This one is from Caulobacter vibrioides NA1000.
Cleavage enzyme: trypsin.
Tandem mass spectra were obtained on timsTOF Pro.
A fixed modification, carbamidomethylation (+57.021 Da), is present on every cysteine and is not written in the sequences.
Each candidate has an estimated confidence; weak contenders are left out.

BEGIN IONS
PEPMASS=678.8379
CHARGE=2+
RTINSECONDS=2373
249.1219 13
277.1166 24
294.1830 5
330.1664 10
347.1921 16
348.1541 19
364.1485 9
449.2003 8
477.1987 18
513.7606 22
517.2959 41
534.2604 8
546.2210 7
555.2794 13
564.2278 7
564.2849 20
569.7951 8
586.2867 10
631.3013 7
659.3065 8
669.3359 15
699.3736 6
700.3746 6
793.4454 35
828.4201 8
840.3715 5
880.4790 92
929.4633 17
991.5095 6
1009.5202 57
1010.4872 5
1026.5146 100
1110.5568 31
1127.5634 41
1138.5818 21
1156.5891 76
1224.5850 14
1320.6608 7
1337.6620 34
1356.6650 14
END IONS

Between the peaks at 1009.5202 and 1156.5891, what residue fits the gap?
The separation is 147.0689, consistent with phenylalanine (F) at residue mass 147.0684.

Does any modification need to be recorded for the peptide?
No, none.

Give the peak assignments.
y(3) 347.19
y(5) 517.30
y(7) 793.45
y(8) 880.48
y(9) 1009.52
y(10) 1156.59
b(3) 348.15
b(4) 477.20
b(5) 564.23
b(7) 840.37
b(9) 1010.49
y(3)-17 330.17
y(9)-18 991.51
y(10)-18 1138.58
y(10)-18^2+ 569.80
b(5)-18 546.22
b(6)-18 659.31
a(4) 449.20
precursor 1356.67
int EF-28 249.12
int EF 277.12
int FES 364.15

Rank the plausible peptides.
AEFESLYGLAEK - 0.99
Probably co-isolated: IDTPTELEYFK [z=2] - y(2) 294.18, y(4) 586.29, y(5) 699.37, y(7) 929.46, y(8) 1026.51, y(9) 1127.56